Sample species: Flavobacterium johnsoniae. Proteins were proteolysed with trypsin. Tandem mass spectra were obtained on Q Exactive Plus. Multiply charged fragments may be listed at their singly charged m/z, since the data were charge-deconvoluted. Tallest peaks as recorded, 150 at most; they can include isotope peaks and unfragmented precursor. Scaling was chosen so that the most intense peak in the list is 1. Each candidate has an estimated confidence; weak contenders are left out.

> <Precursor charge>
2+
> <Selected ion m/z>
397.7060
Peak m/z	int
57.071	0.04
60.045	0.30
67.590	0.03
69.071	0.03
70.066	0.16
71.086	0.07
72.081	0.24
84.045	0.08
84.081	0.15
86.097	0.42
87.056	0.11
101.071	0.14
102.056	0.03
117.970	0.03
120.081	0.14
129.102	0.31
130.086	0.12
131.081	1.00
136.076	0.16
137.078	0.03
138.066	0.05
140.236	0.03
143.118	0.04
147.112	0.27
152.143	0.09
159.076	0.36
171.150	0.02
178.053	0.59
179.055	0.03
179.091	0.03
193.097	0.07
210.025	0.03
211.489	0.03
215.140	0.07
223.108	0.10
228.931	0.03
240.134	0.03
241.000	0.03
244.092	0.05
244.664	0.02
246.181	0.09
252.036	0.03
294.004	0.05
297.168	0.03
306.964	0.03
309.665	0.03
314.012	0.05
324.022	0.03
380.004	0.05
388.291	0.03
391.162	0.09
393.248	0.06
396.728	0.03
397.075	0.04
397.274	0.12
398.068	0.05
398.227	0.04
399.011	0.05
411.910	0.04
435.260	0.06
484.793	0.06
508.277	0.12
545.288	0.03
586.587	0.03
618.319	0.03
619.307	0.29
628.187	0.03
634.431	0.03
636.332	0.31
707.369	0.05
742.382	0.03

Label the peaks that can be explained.
131.081 → a2
159.076 → b2
636.332 → y5
129.102 → y1-H2O
60.045 → a1
619.307 → y5-NH3
147.112 → y1
72.081 → V immonium
84.081 → K-NH3 immonium
120.081 → F immonium
101.071 → Q immonium
130.086 → y1-NH3
508.277 → y4
246.181 → y2
391.162 → internal QDF
84.045 → Q-NH3 immonium
393.248 → y3
244.092 → internal QD
707.369 → y6
309.665 → y5-H2O++
618.319 → y5-H2O

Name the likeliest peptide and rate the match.
SAQDFVK - confident